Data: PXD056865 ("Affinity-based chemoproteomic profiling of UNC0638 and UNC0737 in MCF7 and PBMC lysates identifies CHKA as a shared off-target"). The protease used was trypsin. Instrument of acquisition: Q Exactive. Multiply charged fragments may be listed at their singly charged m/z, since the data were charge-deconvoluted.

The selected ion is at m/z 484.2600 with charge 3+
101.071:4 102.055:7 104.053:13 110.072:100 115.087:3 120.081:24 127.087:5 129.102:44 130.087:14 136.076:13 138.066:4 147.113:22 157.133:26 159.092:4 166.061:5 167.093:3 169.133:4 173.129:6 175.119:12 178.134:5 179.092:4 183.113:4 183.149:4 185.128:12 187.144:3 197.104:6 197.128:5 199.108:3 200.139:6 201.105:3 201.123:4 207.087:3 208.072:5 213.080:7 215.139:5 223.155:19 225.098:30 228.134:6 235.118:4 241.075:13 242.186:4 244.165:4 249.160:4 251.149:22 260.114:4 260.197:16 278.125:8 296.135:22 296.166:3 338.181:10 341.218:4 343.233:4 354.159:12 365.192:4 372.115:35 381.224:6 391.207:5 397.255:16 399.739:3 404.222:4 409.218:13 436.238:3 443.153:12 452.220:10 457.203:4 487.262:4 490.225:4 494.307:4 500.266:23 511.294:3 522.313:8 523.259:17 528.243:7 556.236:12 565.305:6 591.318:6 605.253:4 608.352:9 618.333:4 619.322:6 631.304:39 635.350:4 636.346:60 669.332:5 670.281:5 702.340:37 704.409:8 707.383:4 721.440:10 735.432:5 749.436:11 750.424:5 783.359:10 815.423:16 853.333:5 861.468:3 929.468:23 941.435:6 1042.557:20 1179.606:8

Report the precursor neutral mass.
First m/z − 1.00728, then × 3: 1449.758 Da.

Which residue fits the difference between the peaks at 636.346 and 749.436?
The residue mass of leucine or isoleucine (L/I) is 113.084, which matches the gap of 113.090.

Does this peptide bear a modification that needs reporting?
No reportable modification.

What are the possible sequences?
{"LASHLNLAMCHLK": "very high, 99%"}

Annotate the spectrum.
- 110.072: Imm-H
- 636.346: b(6)
- 129.102: y(1)-H2O
- 631.304: y(5)
- 702.340: y(6)
- 372.115: internal MCH
- 225.098: internal SH
- 157.133: a(2)
- 500.266: y(4)
- 929.468: y(8)
- 147.113: y(1)
- 251.149: internal HL
- 296.135: internal ASH
- 1042.557: y(9)
- 223.155: internal HL-CO
- 815.423: y(7)
- 397.255: y(3)
- 260.197: y(2)
- 130.087: y(1)-NH3
- 104.053: Imm-M
- 241.075: internal CH
- 409.218: b(4)
- 185.128: b(2)
- 354.159: internal CHL
- 443.153: internal AMCH
- 749.436: b(7)
- 338.181: internal SHL
- 721.440: a(7)
- 608.352: a(6)
- 1179.606: y(10)
- 278.125: internal ASH-H2O
- 213.080: internal CH-CO
- 197.104: internal SH-CO
- 381.224: a(4)
- 619.322: b(6)-NH3
- 228.134: internal LN
- 200.139: internal LN-CO
- 391.207: b(4)-H2O
- 618.333: b(6)-H2O
- 244.165: a(3)
- 242.186: y(2)-H2O
- 341.218: internal LNL
- 365.192: internal HLN
- 207.087: internal SH-H2O

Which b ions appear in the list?
b2, b4, b6 and b7.

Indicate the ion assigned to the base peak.
The peak at m/z 110.072 is the ion Imm-H, which here means the immonium ion of histidine.